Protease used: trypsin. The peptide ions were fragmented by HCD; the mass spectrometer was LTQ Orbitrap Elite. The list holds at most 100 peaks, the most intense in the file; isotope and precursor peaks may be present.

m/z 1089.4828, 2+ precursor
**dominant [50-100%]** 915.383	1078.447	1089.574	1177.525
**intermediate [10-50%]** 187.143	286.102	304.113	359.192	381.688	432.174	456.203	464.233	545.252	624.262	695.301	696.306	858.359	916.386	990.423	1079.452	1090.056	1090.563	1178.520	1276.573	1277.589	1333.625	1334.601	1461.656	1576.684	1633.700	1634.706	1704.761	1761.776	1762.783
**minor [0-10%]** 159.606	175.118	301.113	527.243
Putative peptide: SDTLGAGDQGVVYGYAC[+57.0215]SETK (high)
PTMs: carbamidomethylation on C17; Calculated mass: 2176.9583 Da; Share of listed intensity explained: 77%; Bond coverage: 15 of 20; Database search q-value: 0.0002; Measured neutral mass: 2176.951 Da
Peak assignments: 464.23 y4, 624.26 y5, 695.30 y6, 858.36 y7, 915.38 y8, 1078.45 y9, 1177.53 y10, 1276.57 y11, 1333.63 y12, 1461.66 y13, 1576.68 y14, 1633.70 y15, 1704.76 y16, 1761.78 y17, 304.11 b3, 545.25 b6, 359.19 y3-H2O, 286.10 b3-H2O, 456.20 b5-H2O, 527.24 b6-H2O, 301.11 GDQ internal, 696.31 y6 13C, 916.39 y8 13C, 1079.45 y9 13C, 1178.52 y10 13C, 1634.71 y15 13C, 1762.78 y17 13C